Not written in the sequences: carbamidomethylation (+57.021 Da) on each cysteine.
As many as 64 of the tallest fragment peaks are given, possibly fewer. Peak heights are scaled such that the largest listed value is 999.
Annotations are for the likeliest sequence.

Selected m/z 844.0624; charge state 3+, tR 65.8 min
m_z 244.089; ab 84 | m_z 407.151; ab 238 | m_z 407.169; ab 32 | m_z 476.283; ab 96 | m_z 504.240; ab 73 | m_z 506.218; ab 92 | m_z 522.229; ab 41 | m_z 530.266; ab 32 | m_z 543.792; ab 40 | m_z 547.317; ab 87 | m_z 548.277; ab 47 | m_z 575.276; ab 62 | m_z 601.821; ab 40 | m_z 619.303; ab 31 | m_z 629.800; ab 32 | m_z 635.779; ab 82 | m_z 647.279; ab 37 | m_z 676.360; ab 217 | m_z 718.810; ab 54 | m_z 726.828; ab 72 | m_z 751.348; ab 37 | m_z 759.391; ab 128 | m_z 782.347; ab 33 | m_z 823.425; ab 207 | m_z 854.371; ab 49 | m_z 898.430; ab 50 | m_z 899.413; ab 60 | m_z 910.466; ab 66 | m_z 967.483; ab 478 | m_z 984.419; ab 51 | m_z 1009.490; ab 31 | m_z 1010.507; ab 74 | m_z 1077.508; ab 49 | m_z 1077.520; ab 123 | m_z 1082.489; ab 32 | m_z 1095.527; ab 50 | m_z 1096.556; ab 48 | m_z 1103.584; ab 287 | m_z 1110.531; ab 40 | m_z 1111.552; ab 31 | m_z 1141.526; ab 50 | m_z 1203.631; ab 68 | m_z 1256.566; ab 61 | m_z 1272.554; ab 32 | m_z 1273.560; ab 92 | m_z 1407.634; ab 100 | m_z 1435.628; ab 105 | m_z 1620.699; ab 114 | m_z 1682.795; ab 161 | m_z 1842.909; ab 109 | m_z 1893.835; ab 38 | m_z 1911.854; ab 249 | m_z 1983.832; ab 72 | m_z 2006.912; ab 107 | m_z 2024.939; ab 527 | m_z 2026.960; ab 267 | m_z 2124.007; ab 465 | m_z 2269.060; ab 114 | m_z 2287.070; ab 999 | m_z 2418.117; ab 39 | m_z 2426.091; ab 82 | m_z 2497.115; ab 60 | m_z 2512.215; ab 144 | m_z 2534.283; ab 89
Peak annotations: [(476.283, "y4"), (547.317, "y5 +A"), (676.360, "y6 +E"), (823.425, "y7 +F"), (910.466, "y8 +S"), (967.483, "y9 +G"), (1095.527, "y10 +Q"), (548.277, "y10++"), (629.800, "y11++ +Y"), (1682.795, "y15"), (899.413, "y16++ +D"), (1911.854, "y17 +N"), (2024.939, "y18 +L"), (2124.007, "y19 +V"), (2287.070, "y20 +Y"), (244.089, "b2 +NE"), (407.151, "b3 +Y"), (506.218, "b4 +V"), (619.303, "b5 +L"), (1141.526, "b10"), (1272.554, "b11 +M"), (1435.628, "b12 +Y"), (782.347, "b13++ +Q"), (1620.699, "b14 +G"), (854.371, "b15++ +S"), (1983.832, "b17 +FE"), (1077.520, "y10-H2O"), (1893.835, "y17-H2O"), (2006.912, "y18-H2O"), (2269.060, "y20-H2O"), (1407.634, "a12")]
Best hit: NEYVLNDHGVMYQGSFEAVTTR
Posterior probability: 0.99
Modifications: none | Share of listed intensity explained: 68% | Cleavages seen: 15 of 21 | Neutral mass: 2529.165 Da | Order not shown by the fragments: N1-E2, H8-V10, V19-R22
Another precursor seems to contribute: RLPSLTNSYAVAM[+15.9949]TSYALANENK [z=3] - y4 504.240, y5 575.276, y7 759.391, y9 1009.490, b10 1103.584, y10 1110.531

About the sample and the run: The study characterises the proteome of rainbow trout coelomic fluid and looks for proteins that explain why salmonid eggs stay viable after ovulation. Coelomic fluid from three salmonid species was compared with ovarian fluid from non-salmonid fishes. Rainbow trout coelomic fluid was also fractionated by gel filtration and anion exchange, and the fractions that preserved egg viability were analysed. Digest: trypsin. These spectra were measured on timsTOF Pro.